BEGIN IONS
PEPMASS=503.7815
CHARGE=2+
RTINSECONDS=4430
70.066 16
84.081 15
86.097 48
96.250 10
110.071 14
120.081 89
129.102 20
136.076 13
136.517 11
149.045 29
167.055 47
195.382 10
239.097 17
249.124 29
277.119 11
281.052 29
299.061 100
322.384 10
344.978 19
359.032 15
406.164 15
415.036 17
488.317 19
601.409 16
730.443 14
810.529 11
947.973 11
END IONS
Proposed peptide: FEELKNVK
Est. probability: 90%
Molecular formula: C46H75N11O14
Calculated mass: 1005.5495 Da
Taxon: Homo sapiens
Explained peaks:
- y4, 488.317
- y5 +L, 601.409
- y6 +E, 730.443
- b2 +FE, 277.119
- b3 +E, 406.164
- y1-18, 129.102
- a2, 249.124
- immonium K-17, 84.081
- immonium L/I, 86.097
- immonium F, 120.081

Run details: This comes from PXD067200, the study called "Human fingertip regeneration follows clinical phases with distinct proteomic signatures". Sample species: Homo sapiens. The sample: material: wound fluid; clinical group: fingertip amputation wound; treatment: silicone finger cap. Digestion was done with trypsin. For these measurements the instrument was Q Exactive HF.